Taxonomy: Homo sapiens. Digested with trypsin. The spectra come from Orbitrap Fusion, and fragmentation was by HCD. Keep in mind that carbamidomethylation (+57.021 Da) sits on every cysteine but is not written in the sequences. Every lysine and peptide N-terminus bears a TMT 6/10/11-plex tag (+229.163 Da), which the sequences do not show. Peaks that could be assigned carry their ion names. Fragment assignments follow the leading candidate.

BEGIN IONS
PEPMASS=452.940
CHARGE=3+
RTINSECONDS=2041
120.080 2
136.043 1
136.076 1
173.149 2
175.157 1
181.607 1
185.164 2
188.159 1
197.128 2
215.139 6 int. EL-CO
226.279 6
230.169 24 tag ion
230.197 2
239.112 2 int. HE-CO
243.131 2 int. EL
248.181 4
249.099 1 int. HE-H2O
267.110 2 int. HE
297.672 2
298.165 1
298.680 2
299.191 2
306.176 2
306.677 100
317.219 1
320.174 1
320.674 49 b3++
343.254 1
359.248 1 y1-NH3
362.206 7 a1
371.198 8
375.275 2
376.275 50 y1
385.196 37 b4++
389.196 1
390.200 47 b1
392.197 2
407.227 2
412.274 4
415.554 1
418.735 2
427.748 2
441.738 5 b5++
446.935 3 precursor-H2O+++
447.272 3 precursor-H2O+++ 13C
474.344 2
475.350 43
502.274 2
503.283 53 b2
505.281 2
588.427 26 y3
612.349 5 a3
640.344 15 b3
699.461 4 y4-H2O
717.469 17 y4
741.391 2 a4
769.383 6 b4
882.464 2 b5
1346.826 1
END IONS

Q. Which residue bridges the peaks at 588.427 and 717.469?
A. The interval measures 129.042 and matches glutamate (E), residue mass 129.043.

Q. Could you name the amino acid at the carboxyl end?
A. Lysine (K)

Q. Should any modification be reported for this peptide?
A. Modifications to report: none.

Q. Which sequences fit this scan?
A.
- CLHELVK - 0.99

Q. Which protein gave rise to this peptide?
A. Chitobiosyldiphosphodolichol beta-mannosyltransferase (ALG1, Q9BT22), residues 396 to 402 (other genes whose proteins hold it: 1).

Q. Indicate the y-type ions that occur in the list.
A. y1, y3 and y4.

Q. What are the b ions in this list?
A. b1, b2, b3, b4 and b5.

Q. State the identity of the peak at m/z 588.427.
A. The ion observed at m/z 588.427 is y3. It represents the last 3 residues (LVK), charge 1+.